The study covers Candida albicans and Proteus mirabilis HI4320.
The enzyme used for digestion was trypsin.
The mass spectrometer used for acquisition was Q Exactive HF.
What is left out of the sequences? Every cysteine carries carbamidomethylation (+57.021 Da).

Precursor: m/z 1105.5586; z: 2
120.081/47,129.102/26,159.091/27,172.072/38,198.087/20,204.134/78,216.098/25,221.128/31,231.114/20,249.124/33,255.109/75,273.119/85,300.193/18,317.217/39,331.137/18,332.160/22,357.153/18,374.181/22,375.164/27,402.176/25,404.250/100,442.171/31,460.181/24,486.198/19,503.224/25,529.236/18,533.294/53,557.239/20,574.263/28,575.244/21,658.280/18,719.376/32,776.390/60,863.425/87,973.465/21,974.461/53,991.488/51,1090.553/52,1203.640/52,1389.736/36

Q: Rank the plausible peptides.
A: {"GNTFTATQSVLVQSGWESLGK": "secure, 99%"}

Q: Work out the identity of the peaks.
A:
mz,ion
120.08,immonium F
129.10,y1-H2O
159.09,immonium W
172.07,b2
198.09,NT-H2O internal
204.13,y2
216.10,NT internal
221.13,TF-CO internal
231.11,TF-H2O internal
249.12,TF internal
255.11,b3-H2O
273.12,b3
300.19,y3-NH3
317.22,y3
402.18,b4-H2O
404.25,y4
460.18,SGWE internal
503.22,b5-H2O
533.29,y5
574.26,b6-H2O
575.24,b6-NH3
719.38,y6
776.39,y7
863.43,y8
973.47,y9-H2O
974.46,y9-NH3
991.49,y9
1090.55,y10
1203.64,y11
1389.74,y13

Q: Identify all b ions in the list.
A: b2 and b3.

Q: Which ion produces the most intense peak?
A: Ion: y4. m/z: 404.250. Corresponds to the last 4 residues (SLGK), charge 1+.

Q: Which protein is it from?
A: DNA topoisomerase (traE, B1VJ64, Proteus mirabilis), residues 428 to 448.